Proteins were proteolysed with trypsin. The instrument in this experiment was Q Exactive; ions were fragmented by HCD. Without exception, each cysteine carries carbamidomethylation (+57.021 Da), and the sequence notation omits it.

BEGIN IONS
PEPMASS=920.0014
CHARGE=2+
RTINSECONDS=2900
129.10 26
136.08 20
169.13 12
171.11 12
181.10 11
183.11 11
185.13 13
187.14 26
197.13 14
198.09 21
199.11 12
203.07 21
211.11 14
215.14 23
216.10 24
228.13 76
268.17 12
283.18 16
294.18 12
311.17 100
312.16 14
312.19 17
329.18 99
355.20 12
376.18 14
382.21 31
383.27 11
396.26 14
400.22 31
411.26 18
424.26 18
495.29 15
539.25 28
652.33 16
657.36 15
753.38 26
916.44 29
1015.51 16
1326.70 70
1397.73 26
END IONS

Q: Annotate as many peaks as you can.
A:
| m/z | ion |
|---|---|
| 376.18 | y3 |
| 539.25 | y4 |
| 652.33 | y5 |
| 753.38 | y6 |
| 916.44 | y7 |
| 1015.51 | y8 |
| 1326.70 | y11 |
| 1397.73 | y12 |
| 228.13 | b2 |
| 329.18 | b3 |
| 129.10 | y1-H2O |
| 211.11 | b2-NH3 |
| 311.17 | b3-H2O |
| 312.16 | b3-NH3 |
| 424.26 | b4-H2O |
| 495.29 | b5-H2O |
| 171.11 | int(PT-CO) |
| 181.10 | int(PT-H2O) |
| 185.13 | int(IA) |
| 187.14 | int(TI-CO) |
| 197.13 | int(TI-H2O) |
| 198.09 | int(NT-H2O) |
| 199.11 | int(PT) |
| 215.14 | int(TI) |
| 216.10 | int(NT) |
| 294.18 | int(PTL-H2O) |
| 312.19 | int(PTL) |
| 400.22 | int(NTIA) |
| 411.26 | int(PTLV) |
| 136.08 | imm Y |

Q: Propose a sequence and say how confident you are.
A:
#1 LNTIAPTLVYTIYNDK, probability 99%

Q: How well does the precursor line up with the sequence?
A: The theoretical value, m/z 919.9986, yields a relative error of +3.1 ppm.

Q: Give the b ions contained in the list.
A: b2 and b3.